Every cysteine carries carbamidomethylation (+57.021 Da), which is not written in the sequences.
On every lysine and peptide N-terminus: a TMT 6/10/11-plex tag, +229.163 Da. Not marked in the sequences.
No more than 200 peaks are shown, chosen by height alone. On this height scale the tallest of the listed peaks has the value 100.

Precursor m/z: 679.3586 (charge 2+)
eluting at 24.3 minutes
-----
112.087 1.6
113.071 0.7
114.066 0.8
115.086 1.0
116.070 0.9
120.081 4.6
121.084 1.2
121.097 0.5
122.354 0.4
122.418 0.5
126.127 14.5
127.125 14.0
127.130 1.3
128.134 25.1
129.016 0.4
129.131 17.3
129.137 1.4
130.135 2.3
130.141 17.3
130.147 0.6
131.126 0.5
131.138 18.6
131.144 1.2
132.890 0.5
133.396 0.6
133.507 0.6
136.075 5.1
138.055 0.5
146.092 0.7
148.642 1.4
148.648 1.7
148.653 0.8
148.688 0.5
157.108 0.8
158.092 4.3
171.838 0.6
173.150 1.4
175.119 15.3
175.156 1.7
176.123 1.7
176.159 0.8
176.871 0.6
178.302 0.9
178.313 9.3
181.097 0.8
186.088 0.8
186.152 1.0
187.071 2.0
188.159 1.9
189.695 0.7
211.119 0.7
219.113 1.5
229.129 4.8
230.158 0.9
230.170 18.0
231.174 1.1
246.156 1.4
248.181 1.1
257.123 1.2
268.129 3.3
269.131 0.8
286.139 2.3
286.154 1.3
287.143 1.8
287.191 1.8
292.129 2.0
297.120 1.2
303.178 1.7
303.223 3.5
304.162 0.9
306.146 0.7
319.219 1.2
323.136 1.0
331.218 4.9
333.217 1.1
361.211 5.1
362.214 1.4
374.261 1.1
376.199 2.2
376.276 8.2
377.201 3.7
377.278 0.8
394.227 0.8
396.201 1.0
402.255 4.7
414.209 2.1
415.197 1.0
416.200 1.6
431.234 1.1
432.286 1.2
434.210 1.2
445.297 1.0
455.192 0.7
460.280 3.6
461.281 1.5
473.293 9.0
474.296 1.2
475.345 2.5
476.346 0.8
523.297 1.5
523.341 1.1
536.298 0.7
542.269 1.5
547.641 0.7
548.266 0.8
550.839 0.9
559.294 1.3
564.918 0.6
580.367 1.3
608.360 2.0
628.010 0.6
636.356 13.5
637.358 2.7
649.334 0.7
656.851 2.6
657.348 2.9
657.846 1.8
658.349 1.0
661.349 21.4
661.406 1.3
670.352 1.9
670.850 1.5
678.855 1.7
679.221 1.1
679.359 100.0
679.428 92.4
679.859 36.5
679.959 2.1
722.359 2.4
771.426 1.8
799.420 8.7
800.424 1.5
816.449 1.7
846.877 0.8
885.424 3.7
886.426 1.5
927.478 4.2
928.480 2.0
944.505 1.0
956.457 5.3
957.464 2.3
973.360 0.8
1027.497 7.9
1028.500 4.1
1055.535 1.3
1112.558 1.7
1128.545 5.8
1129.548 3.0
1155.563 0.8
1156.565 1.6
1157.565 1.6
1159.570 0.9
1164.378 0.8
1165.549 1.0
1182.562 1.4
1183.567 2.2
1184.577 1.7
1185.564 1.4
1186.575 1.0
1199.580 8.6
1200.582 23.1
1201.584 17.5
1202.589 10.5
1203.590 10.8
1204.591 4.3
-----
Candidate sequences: {"TAAYYQQGAR": "99%"}
Monoisotopic mass: 1356.6989 Da
Precursor error: +2.8 ppm
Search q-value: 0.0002
Observed mass: 1356.703 Da
Residues whose order the peaks leave open: none
Annotated peaks: 112.087: imm. R-17; 126.127: reporter ion; 127.125: reporter ion; 127.130: reporter ion; 128.134: reporter ion; 129.131: reporter ion; 129.137: reporter ion; 130.135: reporter ion; 130.141: reporter ion; 130.147: reporter ion; 131.138: reporter ion; 131.144: reporter ion; 136.075: imm. Y; 157.108: y1-18; 158.092: y1-17; 175.119: y1; 176.123: y1 M+1; 229.129: y2-17; 230.170: cleaved tag; 231.174: cleaved tag M+1; 246.156: y2; 257.123: int QGA; 286.154: y3-17; 303.178: y3; 303.223: a1; 306.146: int AAY; 331.218: b1; 374.261: a2; 402.255: b2; 414.209: y4-17; 431.234: y4; 445.297: a3; 455.192: int YYQ; 473.293: b3; 474.296: b3 M+1; 542.269: y5-17; 559.294: y5; 608.360: a4; 636.356: b4; 637.358: b4 M+1; 670.352: parent-18(2+); 670.850: parent-18(2+) M+1; 679.359: parent(2+); 679.859: parent(2+) M+1; 722.359: y6; 771.426: a5; 799.420: b5; 800.424: b5 M+1; 885.424: y7; 886.426: y7 M+1; 927.478: b6; 928.480: b6 M+1; 956.457: y8; 957.464: y8 M+1; 1027.497: y9; 1028.500: y9 M+1; 1055.535: b7; 1112.558: b8

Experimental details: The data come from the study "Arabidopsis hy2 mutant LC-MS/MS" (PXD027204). Organism(s): Arabidopsis thaliana. Experimental condition: strain: Col-4; material: seedlings; genotype: wild type; medium: half-strength Murashige and Skoog, 1% sucrose, agar; fraction: 5. Digested with trypsin. The instrument was Orbitrap Fusion Lumos, and the fragmentation method was HCD.